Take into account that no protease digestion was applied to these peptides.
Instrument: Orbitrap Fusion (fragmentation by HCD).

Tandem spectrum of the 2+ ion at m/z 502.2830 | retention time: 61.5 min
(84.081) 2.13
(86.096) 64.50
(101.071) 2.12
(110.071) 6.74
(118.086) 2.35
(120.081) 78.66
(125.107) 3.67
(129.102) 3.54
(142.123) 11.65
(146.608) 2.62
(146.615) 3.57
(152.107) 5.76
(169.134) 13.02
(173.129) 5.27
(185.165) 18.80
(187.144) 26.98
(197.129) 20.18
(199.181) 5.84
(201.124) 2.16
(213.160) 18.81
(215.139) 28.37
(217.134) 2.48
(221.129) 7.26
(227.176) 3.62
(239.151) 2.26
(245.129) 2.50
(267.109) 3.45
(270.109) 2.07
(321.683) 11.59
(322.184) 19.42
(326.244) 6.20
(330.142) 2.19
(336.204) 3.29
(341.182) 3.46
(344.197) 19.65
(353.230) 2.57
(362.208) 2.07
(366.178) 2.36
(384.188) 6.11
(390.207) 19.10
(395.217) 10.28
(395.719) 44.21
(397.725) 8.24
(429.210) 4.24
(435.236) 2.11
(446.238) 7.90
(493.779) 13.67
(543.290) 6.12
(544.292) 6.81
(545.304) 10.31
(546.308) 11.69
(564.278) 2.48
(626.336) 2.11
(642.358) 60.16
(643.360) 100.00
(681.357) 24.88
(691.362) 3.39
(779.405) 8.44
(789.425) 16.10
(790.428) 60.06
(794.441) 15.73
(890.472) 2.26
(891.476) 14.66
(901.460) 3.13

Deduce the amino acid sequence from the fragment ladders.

The 2+ precursor at m/z 502.2830 corresponds to a neutral mass of 1002.551 Da.

Starting from water plus a proton (19.018), the y series reads from the C-terminus:
y1 118.086: +99.068 = V
y? 446.238: +328.152 = residues not identified by this step
y? 545.304: +99.066 = V
y? 642.358: +97.054 = P
y? 789.425: +147.067 = F
y? 890.472: +101.047 = T
How far from the last y ion to MH+? 113.09 = L/I

The b-ion series, read from the N-terminus, with a start of 1.007 (one proton):
b2 215.139: +214.132 = a gap consistent with L/I + T
b3 362.208: +147.069 = F

Partial sequence: LTFPV{328.152}V. L stands for leucine or isoleucine, which have the same mass.

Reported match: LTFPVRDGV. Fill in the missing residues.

RDG accounts for the 328.152 gap (calc. 328.150).
Whole peptide: calculated 1002.550 Da, measured 1002.551.

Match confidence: 99%
Annotated peaks: y1 +V (118.086) | y4 +RDG (446.238) | y5 +V (545.304) | y6 +P (642.358) | y6++ (321.683) | y7 +F (789.425) | y7++ (395.217) | y8 +T (890.472) | b2 +LT (215.139) | b3 +F (362.208) | y4-NH3 (429.210) | b2-H2O (197.129) | b3-H2O (344.197) | a2 (187.144) | int FP-CO (217.134) | int FP (245.129) | int PVR (353.230) | imm. L/I (86.096) | imm. F (120.081)